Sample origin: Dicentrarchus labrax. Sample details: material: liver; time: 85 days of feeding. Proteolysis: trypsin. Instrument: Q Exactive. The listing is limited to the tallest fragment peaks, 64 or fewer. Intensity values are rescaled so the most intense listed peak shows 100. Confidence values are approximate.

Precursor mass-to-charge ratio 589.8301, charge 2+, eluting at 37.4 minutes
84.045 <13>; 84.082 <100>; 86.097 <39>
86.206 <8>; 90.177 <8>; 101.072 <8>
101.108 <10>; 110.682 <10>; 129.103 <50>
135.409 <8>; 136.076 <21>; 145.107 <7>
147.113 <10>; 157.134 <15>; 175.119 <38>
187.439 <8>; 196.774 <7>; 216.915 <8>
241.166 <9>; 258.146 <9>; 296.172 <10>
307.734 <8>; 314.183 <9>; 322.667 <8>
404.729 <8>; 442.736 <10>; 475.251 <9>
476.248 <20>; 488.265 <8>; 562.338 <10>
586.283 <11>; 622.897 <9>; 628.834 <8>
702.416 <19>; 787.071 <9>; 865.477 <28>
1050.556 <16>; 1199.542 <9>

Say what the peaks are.
175.119 -> y1 | 476.248 -> y4 | 702.416 -> y6 | 865.477 -> y7 | 1050.556 -> y9 | 314.183 -> b3 | 488.265 -> y8-H2O 2+ | 296.172 -> b3-H2O | 101.108 -> a1 | 84.045 -> immonium Q-NH3 | 84.082 -> immonium K-NH3 | 86.097 -> immonium L/I | 101.072 -> immonium Q | 136.076 -> immonium Y

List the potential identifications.
1) KGQYILSVDR [99%]

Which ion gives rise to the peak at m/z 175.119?
That peak, m/z 175.119, is y1: the last residue (R), charge 1+.

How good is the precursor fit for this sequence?
The error is +0.1 ppm relative to the theoretical m/z of 589.8300.

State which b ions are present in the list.
b3.